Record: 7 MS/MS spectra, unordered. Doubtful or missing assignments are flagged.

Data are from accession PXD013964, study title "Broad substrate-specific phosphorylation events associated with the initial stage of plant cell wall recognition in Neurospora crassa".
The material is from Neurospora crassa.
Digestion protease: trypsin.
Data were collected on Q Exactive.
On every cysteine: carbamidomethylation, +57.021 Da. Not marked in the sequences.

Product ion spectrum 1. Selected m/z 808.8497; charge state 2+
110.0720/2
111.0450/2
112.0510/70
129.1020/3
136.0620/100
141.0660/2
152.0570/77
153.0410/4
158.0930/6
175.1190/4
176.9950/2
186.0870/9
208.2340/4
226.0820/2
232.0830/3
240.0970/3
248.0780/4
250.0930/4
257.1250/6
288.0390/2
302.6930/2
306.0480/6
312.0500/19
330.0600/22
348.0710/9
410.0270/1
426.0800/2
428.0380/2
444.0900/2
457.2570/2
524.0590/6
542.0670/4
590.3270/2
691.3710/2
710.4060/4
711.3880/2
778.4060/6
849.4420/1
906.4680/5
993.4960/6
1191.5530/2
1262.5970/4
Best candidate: NAAAS(ph)ESGASTGSGTLR (prob. 90%)
PTMs: phosphorylation on S5; Theoretical neutral mass: 1615.6839 Da; Explained intensity: 13%
Explained peaks:
m/z 175.1190: y1
m/z 590.3270: y6
m/z 691.3710: y7
m/z 778.4060: y8
m/z 849.4420: y9
m/z 906.4680: y10
m/z 993.4960: y11
m/z 186.0870: b2
m/z 257.1250: b3
m/z 1191.5530: y13-H3PO4
m/z 1262.5970: y14-H3PO4
m/z 240.0970: b3-NH3
m/z 158.0930: a2

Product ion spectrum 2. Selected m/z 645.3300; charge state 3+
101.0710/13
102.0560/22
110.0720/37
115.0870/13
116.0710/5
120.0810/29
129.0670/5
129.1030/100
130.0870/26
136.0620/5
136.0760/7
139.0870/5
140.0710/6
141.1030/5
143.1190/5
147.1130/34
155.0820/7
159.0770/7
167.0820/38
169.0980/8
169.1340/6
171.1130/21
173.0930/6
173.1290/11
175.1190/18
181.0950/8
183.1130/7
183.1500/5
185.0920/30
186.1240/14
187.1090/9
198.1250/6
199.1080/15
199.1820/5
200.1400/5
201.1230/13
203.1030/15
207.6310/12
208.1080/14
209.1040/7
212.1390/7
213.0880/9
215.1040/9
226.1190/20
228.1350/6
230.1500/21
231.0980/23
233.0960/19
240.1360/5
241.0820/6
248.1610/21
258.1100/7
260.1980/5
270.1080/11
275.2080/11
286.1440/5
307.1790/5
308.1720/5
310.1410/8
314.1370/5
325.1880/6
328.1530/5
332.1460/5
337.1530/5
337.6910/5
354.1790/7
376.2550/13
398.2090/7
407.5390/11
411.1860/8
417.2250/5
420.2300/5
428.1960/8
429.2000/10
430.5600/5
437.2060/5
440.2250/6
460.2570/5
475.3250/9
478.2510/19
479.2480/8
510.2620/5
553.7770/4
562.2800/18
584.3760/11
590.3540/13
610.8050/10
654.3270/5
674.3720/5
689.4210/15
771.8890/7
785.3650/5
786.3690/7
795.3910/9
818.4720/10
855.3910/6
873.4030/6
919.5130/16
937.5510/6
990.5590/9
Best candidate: IGKGDAEDSAATEVDVTKK (prob. 99%)
PTMs: none; Theoretical neutral mass: 1932.9640 Da; Explained intensity: 30%
Explained peaks:
m/z 147.1130: y1
m/z 275.2080: y2
m/z 376.2550: y3
m/z 475.3250: y4
m/z 590.3540: y5
m/z 689.4210: y6
m/z 818.4720: y7
m/z 919.5130: y8
m/z 460.2570: y8++
m/z 990.5590: y9
m/z 171.1130: b2
m/z 786.3690: b8
m/z 873.4030: b9
m/z 437.2060: b9++
m/z 129.1030: y1-H2O
m/z 130.0870: y1-NH3
m/z 141.1030: b3-H2O++
m/z 855.3910: b9-H2O
m/z 428.1960: b9-H2O++
m/z 143.1190: a2
m/z 102.0560: Imm-E

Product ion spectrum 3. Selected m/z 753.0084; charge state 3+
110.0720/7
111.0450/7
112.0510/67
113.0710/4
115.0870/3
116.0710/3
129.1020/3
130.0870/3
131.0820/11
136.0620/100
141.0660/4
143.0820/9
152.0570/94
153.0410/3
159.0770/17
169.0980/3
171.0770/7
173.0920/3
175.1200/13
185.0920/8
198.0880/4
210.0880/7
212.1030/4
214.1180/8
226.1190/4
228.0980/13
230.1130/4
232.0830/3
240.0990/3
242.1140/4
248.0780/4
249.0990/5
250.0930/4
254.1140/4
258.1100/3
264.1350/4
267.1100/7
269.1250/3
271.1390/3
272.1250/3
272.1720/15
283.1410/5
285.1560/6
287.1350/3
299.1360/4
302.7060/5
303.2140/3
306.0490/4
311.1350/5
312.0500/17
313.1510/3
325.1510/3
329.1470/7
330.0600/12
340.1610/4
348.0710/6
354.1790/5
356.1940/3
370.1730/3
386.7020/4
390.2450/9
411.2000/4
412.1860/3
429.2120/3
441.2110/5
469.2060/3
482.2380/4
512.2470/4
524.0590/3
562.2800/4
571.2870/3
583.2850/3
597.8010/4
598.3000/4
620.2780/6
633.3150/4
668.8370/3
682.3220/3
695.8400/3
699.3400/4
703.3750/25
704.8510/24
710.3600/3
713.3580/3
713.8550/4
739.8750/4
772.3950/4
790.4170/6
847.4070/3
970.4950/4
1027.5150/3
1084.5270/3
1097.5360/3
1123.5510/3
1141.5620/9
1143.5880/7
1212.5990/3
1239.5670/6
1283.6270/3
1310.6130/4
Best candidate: ASSTTGSAAAAAAGGGPTS(ph)PSESKR (prob. 95%)
PTMs: phosphorylation on S19; Theoretical neutral mass: 2256.0019 Da; Explained intensity: 19%
Explained peaks:
m/z 175.1200: y1
m/z 303.2140: y2
m/z 390.2450: y3
m/z 703.3750: y6
m/z 620.2780: y12++
m/z 159.0770: b2
m/z 772.3950: y7-H3PO4
m/z 386.7020: y7-H3PO4++
m/z 970.4950: y9-H3PO4
m/z 1027.5150: y10-H3PO4
m/z 1084.5270: y11-H3PO4
m/z 1141.5620: y12-H3PO4
m/z 571.2870: y12-H3PO4++
m/z 1212.5990: y13-H3PO4
m/z 1283.6270: y14-H3PO4
m/z 713.3580: y16-H3PO4++
m/z 141.0660: b2-H2O
m/z 228.0980: b3-H2O
m/z 329.1470: b4-H2O
m/z 131.0820: a2
m/z 713.8550: y16-H3PO4++ M+1

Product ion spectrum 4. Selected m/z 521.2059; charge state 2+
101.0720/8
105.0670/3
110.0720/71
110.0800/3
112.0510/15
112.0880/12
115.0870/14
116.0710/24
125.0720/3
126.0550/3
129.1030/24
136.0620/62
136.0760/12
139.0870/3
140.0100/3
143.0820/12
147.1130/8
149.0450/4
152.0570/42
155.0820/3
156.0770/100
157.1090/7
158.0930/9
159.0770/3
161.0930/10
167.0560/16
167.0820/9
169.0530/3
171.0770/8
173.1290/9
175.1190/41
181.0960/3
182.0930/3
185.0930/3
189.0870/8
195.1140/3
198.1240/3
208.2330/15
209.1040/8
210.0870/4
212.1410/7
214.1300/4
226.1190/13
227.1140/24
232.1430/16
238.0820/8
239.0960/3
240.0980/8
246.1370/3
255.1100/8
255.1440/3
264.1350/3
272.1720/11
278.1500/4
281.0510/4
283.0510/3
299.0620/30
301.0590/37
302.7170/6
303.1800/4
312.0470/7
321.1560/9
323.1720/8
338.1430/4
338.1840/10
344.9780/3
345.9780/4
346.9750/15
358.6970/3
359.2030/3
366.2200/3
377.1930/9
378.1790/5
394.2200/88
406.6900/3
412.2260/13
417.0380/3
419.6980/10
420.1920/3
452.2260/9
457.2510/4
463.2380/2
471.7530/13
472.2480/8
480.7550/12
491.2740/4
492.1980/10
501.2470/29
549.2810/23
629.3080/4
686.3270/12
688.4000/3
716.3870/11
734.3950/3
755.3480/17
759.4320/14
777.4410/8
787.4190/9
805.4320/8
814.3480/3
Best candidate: STS(ph)GQYYR (prob. 90%)
PTMs: phosphorylation on S3; Theoretical neutral mass: 1040.3964 Da; Explained intensity: 17%
Explained peaks:
m/z 175.1190: y1
m/z 338.1840: y2
m/z 501.2470: y3
m/z 629.3080: y4
m/z 686.3270: y5
m/z 189.0870: b2
m/z 157.1090: y1-H2O
m/z 158.0930: y1-NH3
m/z 321.1560: y2-NH3
m/z 755.3480: y6-H3PO4
m/z 378.1790: y6-H3PO4++
m/z 171.0770: b2-H2O
m/z 161.0930: a2
m/z 101.0720: Imm-Q
m/z 112.0880: Imm-R-NH3
m/z 136.0760: Imm-Y

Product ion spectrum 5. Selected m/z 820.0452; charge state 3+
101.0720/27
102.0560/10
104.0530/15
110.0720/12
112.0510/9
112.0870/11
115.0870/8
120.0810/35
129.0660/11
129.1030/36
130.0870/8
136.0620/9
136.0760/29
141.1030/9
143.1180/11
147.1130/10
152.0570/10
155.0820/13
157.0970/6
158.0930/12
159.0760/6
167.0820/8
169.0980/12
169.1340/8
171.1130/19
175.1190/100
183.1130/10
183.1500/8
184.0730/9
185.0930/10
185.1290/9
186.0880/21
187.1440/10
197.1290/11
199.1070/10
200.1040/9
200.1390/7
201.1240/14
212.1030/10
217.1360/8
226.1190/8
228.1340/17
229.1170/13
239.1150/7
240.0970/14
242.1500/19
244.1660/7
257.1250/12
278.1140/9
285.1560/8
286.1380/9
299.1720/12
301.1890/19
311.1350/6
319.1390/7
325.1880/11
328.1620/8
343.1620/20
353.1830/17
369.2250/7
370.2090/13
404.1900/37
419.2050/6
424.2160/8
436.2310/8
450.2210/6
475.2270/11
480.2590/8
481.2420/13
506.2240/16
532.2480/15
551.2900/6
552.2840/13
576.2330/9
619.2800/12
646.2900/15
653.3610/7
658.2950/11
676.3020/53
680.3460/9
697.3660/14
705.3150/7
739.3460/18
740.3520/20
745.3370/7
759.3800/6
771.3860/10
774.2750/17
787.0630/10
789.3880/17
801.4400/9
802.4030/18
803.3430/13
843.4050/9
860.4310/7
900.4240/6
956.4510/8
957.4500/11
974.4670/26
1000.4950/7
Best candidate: QQLQAQYGGLDALGQLGSGGS(ph)SSR (prob. 45%); else QQLQAQYGGLDALGQLGSGGSSS(ph)R (prob. 25%); else QQLQAQYGGLDALGQLGSGGSS(ph)SR (prob. 20%)
These differ only in where the modification sits.
Explained peaks, taking the likeliest candidate:
m/z 175.1190: y1
m/z 774.2750: y8
m/z 257.1250: b2
m/z 370.2090: b3
m/z 697.3660: b6
m/z 860.4310: b7
m/z 974.4670: b9
m/z 158.0930: y1-NH3
m/z 475.2270: y5-H3PO4
m/z 532.2480: y6-H3PO4
m/z 619.2800: y7-H3PO4
m/z 676.3020: y8-H3PO4
m/z 789.3880: y9-H3PO4
m/z 239.1150: b2-H2O
m/z 240.0970: b2-NH3
m/z 353.1830: b3-NH3
m/z 480.2590: b4-H2O
m/z 481.2420: b4-NH3
m/z 551.2900: b5-H2O
m/z 552.2840: b5-NH3
m/z 680.3460: b6-NH3
m/z 843.4050: b7-NH3
m/z 900.4240: b8-NH3
m/z 956.4510: b9-H2O
m/z 957.4500: b9-NH3
m/z 101.0720: a1
m/z 228.1340: internal GGL
m/z 242.1500: internal ALG
m/z 278.1140: internal YGG
m/z 286.1380: internal GLD
m/z 299.1720: internal LGQ
m/z 328.1620: internal QAQ
m/z 343.1620: internal GGLD
m/z 112.0870: Imm-R-NH3
m/z 136.0760: Imm-Y

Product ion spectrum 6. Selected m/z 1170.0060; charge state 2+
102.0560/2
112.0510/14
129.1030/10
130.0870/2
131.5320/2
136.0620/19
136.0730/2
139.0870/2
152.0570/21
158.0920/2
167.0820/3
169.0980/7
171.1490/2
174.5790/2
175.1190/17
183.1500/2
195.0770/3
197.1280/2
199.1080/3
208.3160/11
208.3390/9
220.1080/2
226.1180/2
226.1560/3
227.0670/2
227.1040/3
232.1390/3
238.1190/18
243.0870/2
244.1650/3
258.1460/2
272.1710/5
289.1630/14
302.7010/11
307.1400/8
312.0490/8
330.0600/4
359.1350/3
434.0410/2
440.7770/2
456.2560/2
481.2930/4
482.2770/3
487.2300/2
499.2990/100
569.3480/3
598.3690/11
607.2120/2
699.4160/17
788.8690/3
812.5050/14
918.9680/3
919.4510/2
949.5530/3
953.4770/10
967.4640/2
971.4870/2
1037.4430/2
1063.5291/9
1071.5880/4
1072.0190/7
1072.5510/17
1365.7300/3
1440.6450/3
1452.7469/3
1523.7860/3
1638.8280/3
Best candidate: S(ph)PAS(ph)PTDASSNTNHLTVPIGGR (prob. 95%)
PTMs: phosphorylation on S1 and phosphorylation on S4; Theoretical neutral mass: 2337.9992 Da; Explained intensity: 51%
Explained peaks:
m/z 175.1190: y1
m/z 232.1390: y2
m/z 289.1630: y3
m/z 499.2990: y5
m/z 598.3690: y6
m/z 699.4160: y7
m/z 812.5050: y8
m/z 949.5530: y9
m/z 1365.7300: y13
m/z 1452.7469: y14
m/z 1523.7860: y15
m/z 1638.8280: y16
m/z 918.9680: y18++
m/z 158.0920: y1-NH3
m/z 482.2770: y5-NH3
m/z 953.4770: y19-H3PO4++
m/z 167.0820: b2-H3PO4
m/z 238.1190: b3-H3PO4
m/z 169.0980: internal PA
m/z 197.1280: internal VP
m/z 199.1080: internal PT

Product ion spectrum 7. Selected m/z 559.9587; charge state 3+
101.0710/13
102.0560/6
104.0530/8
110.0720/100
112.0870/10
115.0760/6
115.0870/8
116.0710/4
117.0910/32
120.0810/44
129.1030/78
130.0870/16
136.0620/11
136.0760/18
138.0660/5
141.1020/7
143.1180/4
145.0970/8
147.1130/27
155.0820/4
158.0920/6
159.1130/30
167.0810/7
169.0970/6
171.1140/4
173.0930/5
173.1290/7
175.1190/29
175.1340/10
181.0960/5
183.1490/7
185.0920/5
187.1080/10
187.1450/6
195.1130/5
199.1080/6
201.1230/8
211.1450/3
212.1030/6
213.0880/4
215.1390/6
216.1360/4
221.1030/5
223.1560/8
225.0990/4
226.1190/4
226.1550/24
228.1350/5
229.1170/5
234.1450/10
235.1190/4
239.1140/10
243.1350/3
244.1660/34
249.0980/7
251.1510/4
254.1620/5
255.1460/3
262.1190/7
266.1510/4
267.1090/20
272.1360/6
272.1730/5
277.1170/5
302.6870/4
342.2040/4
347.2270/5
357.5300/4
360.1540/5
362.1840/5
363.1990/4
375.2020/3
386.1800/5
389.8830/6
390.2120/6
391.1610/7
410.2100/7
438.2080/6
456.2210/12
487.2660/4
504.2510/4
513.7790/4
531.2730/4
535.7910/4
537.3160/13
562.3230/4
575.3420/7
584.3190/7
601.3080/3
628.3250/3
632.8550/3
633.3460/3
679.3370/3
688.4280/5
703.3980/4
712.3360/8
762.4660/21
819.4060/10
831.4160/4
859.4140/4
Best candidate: DNRPTQFMIDILSK (prob. 90%)
PTMs: none; Theoretical neutral mass: 1676.8556 Da; Explained intensity: 25%
Explained peaks:
m/z 147.1130: y1
m/z 234.1450: y2
m/z 347.2270: y3
m/z 575.3420: y5
m/z 688.4280: y6
m/z 386.1800: b3
m/z 712.3360: b6
m/z 859.4140: b7
m/z 129.1030: y1-H2O
m/z 130.0870: y1-NH3
m/z 216.1360: y2-H2O
m/z 831.4160: a7
m/z 101.0710: Imm-Q
m/z 104.0530: Imm-M
m/z 112.0870: Imm-R-NH3
m/z 120.0810: Imm-F